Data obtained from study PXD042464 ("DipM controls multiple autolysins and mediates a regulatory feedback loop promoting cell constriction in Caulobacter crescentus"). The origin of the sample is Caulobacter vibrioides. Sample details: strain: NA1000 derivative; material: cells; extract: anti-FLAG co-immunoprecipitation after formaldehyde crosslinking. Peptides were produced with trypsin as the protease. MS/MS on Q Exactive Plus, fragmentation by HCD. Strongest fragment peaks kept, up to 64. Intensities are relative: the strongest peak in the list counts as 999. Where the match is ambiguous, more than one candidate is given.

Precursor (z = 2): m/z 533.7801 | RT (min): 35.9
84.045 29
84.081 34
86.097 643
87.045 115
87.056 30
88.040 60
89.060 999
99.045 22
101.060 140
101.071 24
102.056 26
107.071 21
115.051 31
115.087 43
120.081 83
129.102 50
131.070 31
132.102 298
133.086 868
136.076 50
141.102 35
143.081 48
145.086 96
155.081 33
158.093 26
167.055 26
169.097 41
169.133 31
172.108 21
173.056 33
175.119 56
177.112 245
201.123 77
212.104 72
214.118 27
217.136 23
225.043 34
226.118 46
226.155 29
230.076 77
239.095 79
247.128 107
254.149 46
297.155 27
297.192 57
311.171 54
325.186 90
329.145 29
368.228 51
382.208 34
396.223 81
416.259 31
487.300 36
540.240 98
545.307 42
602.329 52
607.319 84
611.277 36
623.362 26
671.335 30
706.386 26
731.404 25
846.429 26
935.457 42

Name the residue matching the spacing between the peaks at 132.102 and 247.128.
Here the gap is 115.026, a match for aspartate (D) with its residue mass of 115.027.

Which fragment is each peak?
immonium L/I (86.097), immonium N (87.056), immonium D (88.040), y1 (132.102), a2 (141.102), b2 (169.097), VGG internal (214.118), b3 (226.118), GGD internal (230.076), y2 (247.128), PGV internal (254.149), a4 (297.192), PNV internal (311.171), b4 (325.186), VGGD internal (329.145), a5 (368.228), VAPN internal (382.208), b5 (396.223), PNVGGD internal (540.240), b7 (607.319), y7 (671.335), b8 (706.386), b11 (935.457)

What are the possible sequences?
APGVAPNVGGDI - confident, 99%

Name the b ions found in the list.
b2, b3, b4, b5, b7, b8 and b11.

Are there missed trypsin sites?
No.

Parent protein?
Adenosine 5'-phosphosulfate reductase (cysH, A0A0H3C7B1), residues 233 to 244.